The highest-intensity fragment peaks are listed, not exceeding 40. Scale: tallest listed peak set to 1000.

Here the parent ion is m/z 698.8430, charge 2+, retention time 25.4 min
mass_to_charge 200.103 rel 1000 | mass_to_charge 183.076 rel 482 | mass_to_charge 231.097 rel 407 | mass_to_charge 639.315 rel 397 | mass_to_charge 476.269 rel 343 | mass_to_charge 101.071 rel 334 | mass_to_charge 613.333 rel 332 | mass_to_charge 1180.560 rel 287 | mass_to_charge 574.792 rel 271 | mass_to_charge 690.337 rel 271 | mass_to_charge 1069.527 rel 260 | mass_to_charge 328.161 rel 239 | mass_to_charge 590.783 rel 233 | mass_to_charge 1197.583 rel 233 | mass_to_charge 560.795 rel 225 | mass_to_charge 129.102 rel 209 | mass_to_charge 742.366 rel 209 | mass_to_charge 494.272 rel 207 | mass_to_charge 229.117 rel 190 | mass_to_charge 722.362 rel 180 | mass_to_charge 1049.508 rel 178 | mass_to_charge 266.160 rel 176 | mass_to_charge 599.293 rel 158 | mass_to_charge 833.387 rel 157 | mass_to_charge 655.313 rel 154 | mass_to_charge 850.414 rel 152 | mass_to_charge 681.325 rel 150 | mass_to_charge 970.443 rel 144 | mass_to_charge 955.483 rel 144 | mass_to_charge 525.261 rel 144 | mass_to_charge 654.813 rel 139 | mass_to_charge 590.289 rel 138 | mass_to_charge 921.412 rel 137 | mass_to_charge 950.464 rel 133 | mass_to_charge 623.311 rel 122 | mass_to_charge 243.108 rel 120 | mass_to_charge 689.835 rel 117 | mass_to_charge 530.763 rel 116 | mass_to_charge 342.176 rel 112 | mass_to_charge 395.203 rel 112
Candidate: AQQNNVEHKVET
Estimated confidence: 0.99
Chemical formula: C57H93N19O22 | Matched intensity: 78% | Bond coverage: 9 of 11 | Source protein: Small ribosomal subunit protein eS7 (RPS7, P62081) | Protein positions: 161-172 | Species: Homo sapiens
Peak labels:
m/z 101.071: imm. Q
m/z 183.076: b(2)-NH3
m/z 200.103: b(2)
m/z 229.117: int(VE)
m/z 231.097: y(2)-H2O
m/z 243.108: int(QN)
m/z 266.160: int(HK)
m/z 328.161: b(3)
m/z 395.203: int(EHK)
m/z 476.269: y(4)
m/z 494.272: int(VEHK)
m/z 525.261: b(9)(2+)
m/z 574.792: b(10)(2+)
m/z 590.289: y(10)-H2O(2+)
m/z 590.783: y(10)-NH3(2+)
m/z 599.293: y(10)(2+)
m/z 613.333: y(5)
m/z 639.315: b(11)(2+)
m/z 654.813: y(11)-NH3(2+)
m/z 655.313: b(6)
m/z 689.835: parent-H2O(2+)
m/z 742.366: y(6)
m/z 921.412: b(8)
m/z 955.483: y(8)
m/z 1049.508: b(9)
m/z 1069.527: y(9)
m/z 1180.560: y(10)-NH3
m/z 1197.583: y(10)

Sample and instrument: The sample under study is from Homo sapiens. Recorded for this sample: material: lung tissue; clinical group: adjacent non-malignant lung tissue; method: nanoLC-MS/MS, Q Exactive Plus, data-dependent, label-free. Method used for fragmentation: HCD.